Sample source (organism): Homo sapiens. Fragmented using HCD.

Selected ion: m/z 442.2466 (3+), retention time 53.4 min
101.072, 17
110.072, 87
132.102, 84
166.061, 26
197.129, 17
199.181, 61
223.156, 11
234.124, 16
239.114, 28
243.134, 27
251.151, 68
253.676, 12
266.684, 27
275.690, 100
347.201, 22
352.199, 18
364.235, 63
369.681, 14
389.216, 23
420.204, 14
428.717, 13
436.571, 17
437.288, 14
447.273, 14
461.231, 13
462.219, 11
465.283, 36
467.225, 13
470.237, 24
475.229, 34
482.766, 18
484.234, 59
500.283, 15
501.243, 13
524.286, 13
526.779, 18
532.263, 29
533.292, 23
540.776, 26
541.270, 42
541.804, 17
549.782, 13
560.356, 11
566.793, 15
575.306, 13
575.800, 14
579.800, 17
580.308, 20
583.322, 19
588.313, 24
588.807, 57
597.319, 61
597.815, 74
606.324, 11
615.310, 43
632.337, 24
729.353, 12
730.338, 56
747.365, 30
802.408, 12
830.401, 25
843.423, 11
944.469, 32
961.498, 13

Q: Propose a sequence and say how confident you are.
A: LIHTLDDRTQL
Est. probability: 99%

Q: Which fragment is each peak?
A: 132.102 = y1; 632.337 = y5; 747.365 = y6; 961.498 = y8; 549.782 = y9 2+; 606.324 = y10 2+; 364.235 = b3; 465.283 = b4; 347.201 = b6 2+; 482.766 = b8 2+; 533.292 = b9 2+; 597.319 = b10 2+; 243.134 = y2-NH3; 500.283 = y4-NH3; 615.310 = y5-NH3; 729.353 = y6-H2O; 730.338 = y6-NH3; 843.423 = y7-NH3; 944.469 = y8-NH3; 540.776 = y9-H2O 2+; 541.270 = y9-NH3 2+; 597.815 = y10-NH3 2+; 447.273 = b4-H2O; 560.356 = b5-H2O; 524.286 = b9-H2O 2+; 588.313 = b10-H2O 2+; 588.807 = b10-NH3 2+; 199.181 = a2; 437.288 = a4; 436.571 = precursor-NH3 3+; 223.156 = IH-CO internal; 239.114 = HT internal; 251.151 = IH internal; 352.199 = IHT internal; 467.225 = HTLD internal; 501.243 = DRTQ internal; 101.072 = imm. Q; 110.072 = imm. H

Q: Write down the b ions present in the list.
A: b3, b4, b6, b8, b9 and b10.

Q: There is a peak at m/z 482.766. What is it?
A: m/z 482.766 = b8 2+; the first 8 residues (LIHTLDDR), charge 2+.

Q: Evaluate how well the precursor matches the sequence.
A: Calc. m/z 442.2455, error +2.5 ppm.